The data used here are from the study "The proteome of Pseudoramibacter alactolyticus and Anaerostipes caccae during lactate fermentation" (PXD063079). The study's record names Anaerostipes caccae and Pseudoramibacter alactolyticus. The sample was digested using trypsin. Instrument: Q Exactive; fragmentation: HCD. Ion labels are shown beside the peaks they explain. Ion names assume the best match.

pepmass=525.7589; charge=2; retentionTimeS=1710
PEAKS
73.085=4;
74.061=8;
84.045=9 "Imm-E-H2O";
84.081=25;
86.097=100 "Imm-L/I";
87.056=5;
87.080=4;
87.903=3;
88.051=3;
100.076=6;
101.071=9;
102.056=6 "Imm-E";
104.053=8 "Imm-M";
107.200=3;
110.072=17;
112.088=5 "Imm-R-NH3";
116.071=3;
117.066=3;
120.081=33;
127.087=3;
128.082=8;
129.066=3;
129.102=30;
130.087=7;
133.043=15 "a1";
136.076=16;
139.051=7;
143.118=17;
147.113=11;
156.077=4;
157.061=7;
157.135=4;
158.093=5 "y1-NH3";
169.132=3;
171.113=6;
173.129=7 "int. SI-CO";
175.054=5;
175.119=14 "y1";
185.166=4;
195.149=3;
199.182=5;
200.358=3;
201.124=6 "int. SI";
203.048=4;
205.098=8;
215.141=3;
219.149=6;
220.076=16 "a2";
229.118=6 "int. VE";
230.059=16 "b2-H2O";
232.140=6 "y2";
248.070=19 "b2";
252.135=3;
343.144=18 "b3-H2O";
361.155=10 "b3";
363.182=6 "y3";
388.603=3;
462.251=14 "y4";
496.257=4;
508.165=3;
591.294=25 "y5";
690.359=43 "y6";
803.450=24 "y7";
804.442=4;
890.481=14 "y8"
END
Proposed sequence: C(+57.02)SIVEVMGR (99%)
Theoretical neutral mass: 1049.4998 Da | Share of listed intensity explained: 56% | Cleavages seen: 8 of 8 | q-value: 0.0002 | Organism: Anaerostipes caccae | Neutral mass: 1049.503 Da | Residues whose order the peaks leave open: none